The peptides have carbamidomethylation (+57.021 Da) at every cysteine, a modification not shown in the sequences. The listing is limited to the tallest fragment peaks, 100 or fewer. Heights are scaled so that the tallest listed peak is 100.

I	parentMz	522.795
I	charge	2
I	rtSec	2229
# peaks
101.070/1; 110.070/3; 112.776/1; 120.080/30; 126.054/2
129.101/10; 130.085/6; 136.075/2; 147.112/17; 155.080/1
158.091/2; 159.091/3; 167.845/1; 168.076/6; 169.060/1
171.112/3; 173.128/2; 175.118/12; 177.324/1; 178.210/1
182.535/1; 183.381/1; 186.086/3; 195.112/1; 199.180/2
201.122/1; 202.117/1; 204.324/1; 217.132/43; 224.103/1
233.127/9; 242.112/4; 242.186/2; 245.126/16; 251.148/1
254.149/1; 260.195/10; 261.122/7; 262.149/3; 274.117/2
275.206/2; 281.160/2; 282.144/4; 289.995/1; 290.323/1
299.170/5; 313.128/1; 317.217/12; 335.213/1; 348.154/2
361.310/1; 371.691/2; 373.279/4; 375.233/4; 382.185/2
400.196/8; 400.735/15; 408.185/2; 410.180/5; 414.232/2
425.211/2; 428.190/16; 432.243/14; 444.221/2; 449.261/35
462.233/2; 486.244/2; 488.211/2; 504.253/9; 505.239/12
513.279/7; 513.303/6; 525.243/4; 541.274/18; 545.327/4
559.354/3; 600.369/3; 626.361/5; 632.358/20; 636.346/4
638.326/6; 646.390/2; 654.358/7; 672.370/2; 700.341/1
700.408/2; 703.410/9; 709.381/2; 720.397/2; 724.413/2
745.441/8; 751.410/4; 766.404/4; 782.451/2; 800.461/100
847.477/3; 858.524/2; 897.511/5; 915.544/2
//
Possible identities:
1) FPPGSWILK | confident
Mods: none; Monoisotopic mass: 1043.5804 Da; Matched intensity: 60%; Backbone bonds with an ion: 8 of 8; Order not fixed by the main ion series: none
Peak identities: y_1 = 147.112, y_2 = 260.195, y_3 = 373.279, y_4 = 559.354, y_5 = 646.390, y_6 = 703.410, y_7 = 800.461, y_7(2+) = 400.735, y_8 = 897.511, y_8(2+) = 449.261, b_2 = 245.126, y_1-H2O = 129.101, y_1-NH3 = 130.085, y_2-H2O = 242.186, y_7-H2O = 782.451, a_2 = 217.132, int PG = 155.080, int PP = 195.112, int PGS-H2O = 224.103, int PGS = 242.112, int SW = 274.117, int PGSW = 428.190, int GSWI = 444.221, int PPGSW = 525.243, int PGSWI = 541.274, int PPGSWI = 638.326, int PGSWIL = 654.358, imm(F) = 120.080, imm(W) = 159.091

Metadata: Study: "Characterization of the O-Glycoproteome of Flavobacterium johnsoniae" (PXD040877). The sample material stems from Flavobacterium johnsoniae UW101. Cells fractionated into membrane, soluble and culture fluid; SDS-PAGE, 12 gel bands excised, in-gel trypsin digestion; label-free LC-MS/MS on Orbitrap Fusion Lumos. Sample details: strain: UW101; material: soluble fraction; extract: SDS-PAGE gel bands, trypsin digest. The digesting enzyme was trypsin. Spectra were acquired on Orbitrap Fusion Lumos.